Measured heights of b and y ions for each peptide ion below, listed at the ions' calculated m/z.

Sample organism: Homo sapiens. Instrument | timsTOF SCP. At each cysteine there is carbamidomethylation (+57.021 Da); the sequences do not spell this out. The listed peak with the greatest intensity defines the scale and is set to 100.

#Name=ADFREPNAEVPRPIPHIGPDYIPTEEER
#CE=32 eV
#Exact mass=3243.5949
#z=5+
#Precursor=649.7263
m/z  интенсивность  отнесение
380.677  33  y6++
433.204  89  y3
562.247  98  y4
619.283  100  b5
663.294  58  y5
760.347  88  y6
826.899  16  y14++
830.379  37  b7
970.510  45  b17++

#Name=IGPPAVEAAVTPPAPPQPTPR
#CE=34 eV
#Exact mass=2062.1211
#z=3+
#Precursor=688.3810
m/z  интенсивность  отнесение
529.293  100  y10++
535.324  43  b6
579.817  98  y11++
695.383  56  y6
792.436  82  y7
806.441  36  b9
863.473  37  y8
905.509  38  b10

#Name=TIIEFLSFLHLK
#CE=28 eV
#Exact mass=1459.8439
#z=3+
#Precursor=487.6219
m/z  интенсивность  отнесение
397.256  100  y3
510.340  44  y4
744.440  66  y6
857.524  68  y7
1004.593  69  y8

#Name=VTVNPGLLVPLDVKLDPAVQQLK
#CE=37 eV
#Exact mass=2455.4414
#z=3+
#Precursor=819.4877
m/z  интенсивность  отнесение
414.235  70  b4
681.393  30  b7
782.459  29  y14++
783.472  100  y7
794.477  52  b8
831.993  81  y15++
888.535  85  y16++
945.077  70  y17++
1079.136  52  y20++
1179.194  47  y22++

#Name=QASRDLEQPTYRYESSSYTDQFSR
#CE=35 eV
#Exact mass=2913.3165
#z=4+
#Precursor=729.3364
m/z  интенсивность  отнесение
262.151  36  y2
326.656  75  y5++
377.180  67  y6++
409.219  76  y3
458.712  70  y7++
464.728  89  b8++
502.228  34  y8++
537.278  94  y4
652.305  62  y5
671.347  58  b6
753.353  56  y6
800.390  55  b7
869.413  60  b14++
894.895  43  y14++
912.929  48  b15++
916.416  46  y7
928.448  24  b8
945.419  64  y15++
956.445  100  b16++
993.945  87  y16++
999.961  66  b17++
1003.448  41  y8
1081.493  49  b18++
1090.480  81  y9
1132.017  13  b19++

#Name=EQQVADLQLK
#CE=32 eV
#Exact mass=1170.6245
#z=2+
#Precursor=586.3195
m/z  интенсивность  отнесение
258.108  69  b2
260.197  50  y2
386.167  29  b3
388.255  47  y3
485.235  42  b4
501.340  40  y4
616.366  62  y5
687.404  100  y6
784.384  35  b7
786.472  98  y7
914.531  60  y8

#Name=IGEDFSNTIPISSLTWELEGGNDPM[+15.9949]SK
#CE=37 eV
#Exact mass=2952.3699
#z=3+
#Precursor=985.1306
m/z  интенсивность  отнесение
478.233  88  y4
593.260  95  y5
649.283  25  b6
763.326  67  b7
764.324  27  y7
821.346  47  y8
950.388  58  y9
977.457  70  b9
988.967  100  y18++
1063.472  45  y10

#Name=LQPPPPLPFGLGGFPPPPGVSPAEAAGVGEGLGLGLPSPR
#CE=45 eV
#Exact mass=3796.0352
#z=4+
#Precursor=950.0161
m/z  интенсивность  отнесение
242.150  82  b2
456.257  43  y4
569.341  56  y5
576.822  71  y12++
626.356  64  y13++
626.362  74  y6
739.446  45  y7
743.445  88  b7
796.468  72  y8
909.552  66  y9
917.987  100  y20++
966.573  78  y10
967.521  77  y21++
1152.637  36  y12
1157.672  25  b11
1190.137  57  y26++
1271.715  52  b13
1320.693  7  y29++

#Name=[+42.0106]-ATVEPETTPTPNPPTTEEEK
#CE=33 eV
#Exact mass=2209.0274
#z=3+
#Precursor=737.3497
m/z  интенсивность  отнесение
314.171  37  b3
405.198  50  y3
443.214  62  b4
465.724  100  y8++
540.266  58  b5
571.272  73  y10++
621.796  57  y11++
635.288  42  y5
670.322  69  y12++
720.846  72  y13++
736.336  44  y6
770.357  81  b7
833.389  41  y7
835.891  46  y15++
884.418  75  y16++
930.441  56  y8
948.939  53  y17++
1044.484  28  y9
1069.505  30  b10
1141.537  47  y10
1339.638  28  y12

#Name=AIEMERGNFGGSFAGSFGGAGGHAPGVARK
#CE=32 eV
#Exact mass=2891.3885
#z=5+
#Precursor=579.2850
m/z  интенсивность  отнесение
473.319  29  y4
530.341  51  y5
539.299  87  y12++
567.810  65  y13++
581.769  51  b11++
625.285  78  b12++
627.394  70  y6
641.344  99  y14++
684.860  66  y15++
698.431  44  y7
713.371  100  y16++
787.377  64  b7
835.490  50  y8